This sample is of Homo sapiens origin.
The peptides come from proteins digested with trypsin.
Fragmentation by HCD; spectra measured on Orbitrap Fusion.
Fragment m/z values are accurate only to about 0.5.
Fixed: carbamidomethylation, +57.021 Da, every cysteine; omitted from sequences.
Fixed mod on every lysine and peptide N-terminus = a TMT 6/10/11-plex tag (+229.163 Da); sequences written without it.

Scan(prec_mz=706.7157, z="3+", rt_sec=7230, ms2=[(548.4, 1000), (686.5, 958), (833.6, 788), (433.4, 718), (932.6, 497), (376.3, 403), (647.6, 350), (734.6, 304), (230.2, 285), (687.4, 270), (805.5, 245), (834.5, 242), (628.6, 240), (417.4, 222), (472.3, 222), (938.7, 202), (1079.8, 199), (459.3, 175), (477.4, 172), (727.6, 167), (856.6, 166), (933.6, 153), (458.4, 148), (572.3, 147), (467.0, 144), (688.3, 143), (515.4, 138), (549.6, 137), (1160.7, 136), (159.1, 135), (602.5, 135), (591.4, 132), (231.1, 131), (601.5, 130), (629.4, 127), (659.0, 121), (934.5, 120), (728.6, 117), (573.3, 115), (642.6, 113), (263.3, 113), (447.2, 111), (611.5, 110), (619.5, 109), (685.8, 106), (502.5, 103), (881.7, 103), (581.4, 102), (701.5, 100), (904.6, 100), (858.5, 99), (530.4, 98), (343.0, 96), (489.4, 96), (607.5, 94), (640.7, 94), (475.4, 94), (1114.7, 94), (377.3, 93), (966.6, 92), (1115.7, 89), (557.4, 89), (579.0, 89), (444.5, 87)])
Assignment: GGDINFVFTGFSVN[Deamidated]GK (prob. 99%)
Mods: deamidation on N14 | Theoretical neutral mass: 2117.1199 Da | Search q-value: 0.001 | Observed mass: 2117.125 Da
What each peak is: 376.3 y1 | 433.4 y2 | 548.4 y3 | 647.6 y4 | 734.6 y5 | 881.7 y6 | 938.7 y7 | 459.3 b3 | 572.3 b4 | 686.5 b5 | 833.6 b6 | 932.6 b7 | 1079.8 b8 | 619.5 b10++ | 530.4 y3-H2O | 727.6 b12-H2O++ | 904.6 a7 | 377.3 y1 iso1 | 549.6 y3 iso1 | 687.4 b5 iso1 | 834.5 b6 iso1 | 933.6 b7 iso1